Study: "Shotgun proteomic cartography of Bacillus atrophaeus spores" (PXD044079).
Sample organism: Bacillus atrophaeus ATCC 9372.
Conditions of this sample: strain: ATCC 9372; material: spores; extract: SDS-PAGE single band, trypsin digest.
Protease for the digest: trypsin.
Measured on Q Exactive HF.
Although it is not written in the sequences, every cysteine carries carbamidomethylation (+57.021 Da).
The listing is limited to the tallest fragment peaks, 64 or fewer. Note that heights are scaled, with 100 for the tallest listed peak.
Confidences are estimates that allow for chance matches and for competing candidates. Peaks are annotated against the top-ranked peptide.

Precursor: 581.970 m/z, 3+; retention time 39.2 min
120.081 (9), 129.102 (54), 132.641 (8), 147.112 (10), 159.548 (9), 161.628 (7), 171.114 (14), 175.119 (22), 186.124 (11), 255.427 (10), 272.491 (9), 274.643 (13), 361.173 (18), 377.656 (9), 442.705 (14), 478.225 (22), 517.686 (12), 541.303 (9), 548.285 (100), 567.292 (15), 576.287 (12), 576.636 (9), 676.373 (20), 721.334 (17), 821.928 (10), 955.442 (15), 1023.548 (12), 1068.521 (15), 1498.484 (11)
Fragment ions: y_1+ at 175.119, y_4+ at 548.285, y_4++ at 274.643, y_5+ at 676.373, y_8+ at 1023.548, y_13++ at 821.928, b_6+ at 721.334, b_6++ at 361.173, b_7++ at 442.705, b_8+ at 955.442, b_8++ at 478.225, b_9+ at 1068.521, a_2+ at 171.114, parent-NH3+++ at 576.287, imm F at 120.081
Proposed peptide: TPNRHDYALKPFER (prob. 99%)
PTMs: none; Theoretical neutral mass: 1742.8853 Da; Backbone bonds with an ion: 7 of 13; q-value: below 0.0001; Protein: Phosphopentomutase (deoB, A0ABN3ZCT4); Position in protein: 211-224; Organism: Bacillus atrophaeus; Precursor neutral mass: 1742.888 Da; Order not fixed by the main ion series: P2-D6, P11-E13